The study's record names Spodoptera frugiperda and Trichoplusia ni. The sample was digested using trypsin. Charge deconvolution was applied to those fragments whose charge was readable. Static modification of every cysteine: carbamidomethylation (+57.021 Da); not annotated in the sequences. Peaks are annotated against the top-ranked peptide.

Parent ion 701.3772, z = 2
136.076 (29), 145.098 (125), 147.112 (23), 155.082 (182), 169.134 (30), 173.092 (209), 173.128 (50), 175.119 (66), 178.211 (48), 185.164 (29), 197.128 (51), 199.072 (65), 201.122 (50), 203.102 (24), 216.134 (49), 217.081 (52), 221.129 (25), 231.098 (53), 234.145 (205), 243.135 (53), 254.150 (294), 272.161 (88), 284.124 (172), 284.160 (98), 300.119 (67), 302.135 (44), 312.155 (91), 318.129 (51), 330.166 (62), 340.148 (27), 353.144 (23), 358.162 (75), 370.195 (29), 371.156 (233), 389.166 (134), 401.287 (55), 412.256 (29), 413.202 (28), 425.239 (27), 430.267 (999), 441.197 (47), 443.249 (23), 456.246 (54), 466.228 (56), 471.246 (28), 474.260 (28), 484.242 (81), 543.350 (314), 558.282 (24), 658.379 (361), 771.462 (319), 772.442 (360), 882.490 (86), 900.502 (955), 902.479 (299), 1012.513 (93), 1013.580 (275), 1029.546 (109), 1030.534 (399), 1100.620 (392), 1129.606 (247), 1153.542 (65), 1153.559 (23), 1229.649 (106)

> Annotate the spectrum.
a2 145.098; y1 147.112; b2-18 155.082; internal-PV-28 169.134; b2 173.092; internal-SI-28 173.128; internal-PV 197.128; internal-ES-18 199.072; internal-SI 201.122; internal-TE-28 203.102; y2-18 216.134; internal-ES 217.081; internal-TE 231.098; y2 234.145; internal-IE 243.135; b3-18 284.124; internal-PVS 284.160; internal-TES-18 300.119; b3 302.135; internal-ESI-18 312.155; internal-TES 318.129; internal-ESI 330.166; internal-EID-18 340.148; internal-EID 358.162; b4-18 371.156; b4 389.166; y4-18 412.256; internal-DLPV 425.239; y4 430.267; internal-SIEI 443.249; internal-IEID 471.246; b5-18 484.242; y5 543.350; y6 658.379; y7 771.462; y8-18 882.490; y8 900.502; y9 1013.580; y10 1100.620

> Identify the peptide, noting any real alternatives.
ATESIEIDLPVSK
How sure: very high, 99%